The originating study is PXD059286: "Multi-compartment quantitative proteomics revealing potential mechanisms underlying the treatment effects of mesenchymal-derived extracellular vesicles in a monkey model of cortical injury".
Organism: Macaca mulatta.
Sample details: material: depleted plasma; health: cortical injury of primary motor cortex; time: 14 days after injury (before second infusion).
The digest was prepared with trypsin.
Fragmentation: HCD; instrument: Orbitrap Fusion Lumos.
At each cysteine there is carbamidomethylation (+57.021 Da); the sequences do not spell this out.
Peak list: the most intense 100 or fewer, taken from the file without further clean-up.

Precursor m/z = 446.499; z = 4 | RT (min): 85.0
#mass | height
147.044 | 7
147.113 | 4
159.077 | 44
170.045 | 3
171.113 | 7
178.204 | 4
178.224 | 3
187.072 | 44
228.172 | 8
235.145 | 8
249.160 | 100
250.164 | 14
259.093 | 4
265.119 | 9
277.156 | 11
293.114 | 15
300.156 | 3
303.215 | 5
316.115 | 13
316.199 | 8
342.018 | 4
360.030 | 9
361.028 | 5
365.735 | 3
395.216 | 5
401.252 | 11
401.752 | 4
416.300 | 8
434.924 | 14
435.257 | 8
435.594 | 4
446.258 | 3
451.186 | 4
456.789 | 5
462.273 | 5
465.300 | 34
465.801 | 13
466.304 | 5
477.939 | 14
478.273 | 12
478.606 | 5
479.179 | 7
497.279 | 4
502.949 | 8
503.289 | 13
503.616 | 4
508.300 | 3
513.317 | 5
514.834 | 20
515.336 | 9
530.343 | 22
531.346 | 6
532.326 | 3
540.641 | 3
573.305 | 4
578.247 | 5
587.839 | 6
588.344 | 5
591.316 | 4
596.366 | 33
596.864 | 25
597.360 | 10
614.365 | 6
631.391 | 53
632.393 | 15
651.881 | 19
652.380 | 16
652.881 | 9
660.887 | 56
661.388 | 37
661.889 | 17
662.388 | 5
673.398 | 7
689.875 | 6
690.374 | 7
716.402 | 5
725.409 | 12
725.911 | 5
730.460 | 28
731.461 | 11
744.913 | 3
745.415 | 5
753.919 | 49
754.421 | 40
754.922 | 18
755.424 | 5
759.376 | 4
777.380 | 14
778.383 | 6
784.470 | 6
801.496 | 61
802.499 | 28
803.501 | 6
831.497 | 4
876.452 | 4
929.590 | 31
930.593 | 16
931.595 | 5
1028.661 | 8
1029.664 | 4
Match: YLGEEYVKAVTNLRK
Probability correct: 0.99
Lower-ranked matches: n/a
Modified residues: none
Monoisotopic mass: 1781.9676 Da
Matched intensity: 85%
Bond coverage: 14 of 14
From protein: Serotransferrin (TF, A0A5K1UJL3)
Location: 669-683
Taxon: Macaca mulatta
Neutral mass: 1781.967 Da
Order not fixed by the main ion series: none
Peak annotations: 147.113 is y1, 303.215 is y2, 416.300 is y3, 530.343 is y4, 631.391 is y5, 316.199 is y5^2, 730.460 is y6, 365.735 is y6^2, 801.496 is y7, 401.252 is y7^2, 929.590 is y8, 465.300 is y8^2, 1028.661 is y9, 514.834 is y9^2, 596.366 is y10^2, 660.887 is y11^2, 725.409 is y12^2, 753.919 is y13^2, 502.949 is y13^3, 540.641 is y14^3, 277.156 is b2, 513.317 is y4-17, 614.365 is y5-17, 784.470 is y7-17, 456.789 is y8-17^2, 651.881 is y11-18^2, 716.402 is y12-18^2, 744.913 is y13-18^2, 249.160 is a2, 159.077 is internal GE-28, 171.113 is internal LG, 187.072 is internal GE, 228.172 is internal VK, 259.093 is internal EE, 265.119 is internal EY-28, 293.114 is internal EY, 300.156 is internal LGE, 316.115 is internal GEE, 462.273 is internal YVKA, 479.179 is internal GEEY, 250.164 is a2 iso1, 401.752 is y7^2 iso1, 465.801 is y8^2 iso1, 466.304 is y8^2 iso2, 503.289 is y13^3 iso1, 515.336 is y9^2 iso1, 531.346 is y4 iso1, 596.864 is y10^2 iso1, 597.360 is y10^2 iso2, 632.393 is y5 iso1, 652.380 is y11-18^2 iso1, 652.881 is y11-18^2 iso2, 661.388 is y11^2 iso1, 661.889 is y11^2 iso2, 662.388 is y11^2 iso3, 725.911 is y12^2 iso1, 731.461 is y6 iso1, 745.415 is y13-18^2 iso1, 754.421 is y13^2 iso1, 754.922 is y13^2 iso2, 755.424 is y13^2 iso3, 802.499 is y7 iso1, 803.501 is y7 iso2, 930.593 is y8 iso1, 931.595 is y8 iso2, 1029.664 is y9 iso1